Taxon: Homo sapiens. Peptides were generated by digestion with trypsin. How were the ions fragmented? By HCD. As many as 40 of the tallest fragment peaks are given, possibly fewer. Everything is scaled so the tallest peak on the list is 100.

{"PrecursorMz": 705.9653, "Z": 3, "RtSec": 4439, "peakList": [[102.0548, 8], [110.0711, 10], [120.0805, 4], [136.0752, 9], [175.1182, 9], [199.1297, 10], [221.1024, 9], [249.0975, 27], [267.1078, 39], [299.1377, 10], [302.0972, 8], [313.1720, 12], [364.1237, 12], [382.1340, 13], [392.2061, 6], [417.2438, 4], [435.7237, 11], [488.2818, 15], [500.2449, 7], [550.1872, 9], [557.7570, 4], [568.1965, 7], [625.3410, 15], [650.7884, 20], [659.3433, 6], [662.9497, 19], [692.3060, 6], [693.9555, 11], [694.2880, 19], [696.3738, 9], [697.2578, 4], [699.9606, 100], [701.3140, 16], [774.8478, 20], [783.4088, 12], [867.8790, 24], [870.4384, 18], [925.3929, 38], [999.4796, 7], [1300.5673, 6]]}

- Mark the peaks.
  102.0548 a1; 110.0711 H immonium; 120.0805 F immonium; 175.1182 y1; 249.0975 b2-H2O; 267.1078 b2; 302.0972 int. DGE; 313.1720 y5++; 364.1237 b3-H2O; 382.1340 b3; 392.2061 y7++; 417.2438 y3; 435.7237 y8++; 488.2818 y4; 500.2449 y9++; 550.1872 b5-H2O; 557.7570 y10++; 568.1965 b5; 625.3410 y5; 650.7884 y12++; 662.9497 y18+++; 692.3060 y13-H2O++; 696.3738 y6; 697.2578 b6-H2O; 699.9606 parent-H2O+++; 701.3140 y13++; 774.8478 y14++; 783.4088 y7; 867.8790 y16++; 870.4384 y8; 925.3929 y17++; 999.4796 y9; 1300.5673 y12

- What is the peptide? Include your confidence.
  EHDGEFTGEDESSAHALER (confident)